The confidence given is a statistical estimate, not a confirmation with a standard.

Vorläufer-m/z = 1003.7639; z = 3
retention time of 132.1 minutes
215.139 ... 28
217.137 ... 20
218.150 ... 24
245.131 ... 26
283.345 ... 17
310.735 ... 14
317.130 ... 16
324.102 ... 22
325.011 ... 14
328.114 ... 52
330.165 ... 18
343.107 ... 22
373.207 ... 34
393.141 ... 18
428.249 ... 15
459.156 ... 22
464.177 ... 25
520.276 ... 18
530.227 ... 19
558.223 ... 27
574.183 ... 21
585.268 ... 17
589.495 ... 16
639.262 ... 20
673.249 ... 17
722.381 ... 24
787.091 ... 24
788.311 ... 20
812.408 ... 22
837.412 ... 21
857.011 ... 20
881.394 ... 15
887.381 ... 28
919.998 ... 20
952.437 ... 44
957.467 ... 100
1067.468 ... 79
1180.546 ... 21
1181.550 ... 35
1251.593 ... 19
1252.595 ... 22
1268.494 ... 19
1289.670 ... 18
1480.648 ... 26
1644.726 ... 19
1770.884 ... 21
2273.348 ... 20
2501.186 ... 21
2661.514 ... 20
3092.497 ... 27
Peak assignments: 1067.468: y9; 328.114: int(DPD); 952.437: y8; 887.381: b8; 215.139: b2; 558.223: int(PDDMV); 1480.648: y13; 464.177: int(YDNA); 218.150: y2; 722.381: y6; 459.156: int(PDDM); 1252.595: y11 iso1; 837.412: y7; 1180.546: y10; 639.262: b6-H2O; 788.311: b7; 1251.593: y11; 330.165: b3; 393.141: int(YDN); 317.130: int(C[+57.0215]GV); 428.249: y4-NH3
Call: TLDPDDMVYC[+57.0215]GVYDNALDN[+0.9840]DNYNLAK (confidence 0.90)
Mods: carbamidomethylation on C10 and deamidation on N19
Monoisotopic mass: 3008.2692 Da
Backbone bonds with an ion: 12 of 25
Protein match: Glycogen debranching enzyme (agla, A0A8C4DB78)
Protein's organism: Dicentrarchus labrax
Residues whose order the peaks leave open: T1-L2, P4-M7, Y9-Y13, D14-N15, N21-L24, A25-K26

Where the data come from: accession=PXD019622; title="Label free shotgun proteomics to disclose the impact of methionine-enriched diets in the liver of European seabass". The sample derives from Dicentrarchus labrax. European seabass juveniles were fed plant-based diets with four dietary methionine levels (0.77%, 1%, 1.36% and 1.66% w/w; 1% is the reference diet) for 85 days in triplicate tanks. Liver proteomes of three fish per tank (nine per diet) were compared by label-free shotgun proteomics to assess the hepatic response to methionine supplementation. Proteolytic enzyme: trypsin. Measured on Q Exactive.